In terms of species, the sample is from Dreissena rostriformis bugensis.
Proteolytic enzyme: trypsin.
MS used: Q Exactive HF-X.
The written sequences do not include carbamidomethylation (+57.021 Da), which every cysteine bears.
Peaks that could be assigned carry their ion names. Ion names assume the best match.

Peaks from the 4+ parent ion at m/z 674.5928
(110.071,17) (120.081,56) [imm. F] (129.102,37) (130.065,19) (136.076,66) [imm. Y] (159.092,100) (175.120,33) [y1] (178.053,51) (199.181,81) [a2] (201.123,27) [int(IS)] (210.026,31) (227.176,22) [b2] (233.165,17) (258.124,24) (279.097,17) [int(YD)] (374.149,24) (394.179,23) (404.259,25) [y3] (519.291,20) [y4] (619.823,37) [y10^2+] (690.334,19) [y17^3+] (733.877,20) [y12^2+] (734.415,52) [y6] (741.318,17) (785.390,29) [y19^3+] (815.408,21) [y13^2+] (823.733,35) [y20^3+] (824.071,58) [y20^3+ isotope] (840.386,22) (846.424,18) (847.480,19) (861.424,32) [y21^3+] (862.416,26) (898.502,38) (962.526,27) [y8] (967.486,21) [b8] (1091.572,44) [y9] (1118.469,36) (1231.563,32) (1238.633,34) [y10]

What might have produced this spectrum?
ILDERPENVYDIFEDISKDTKR
Assignment confidence: confident

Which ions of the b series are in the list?
b2 and b8.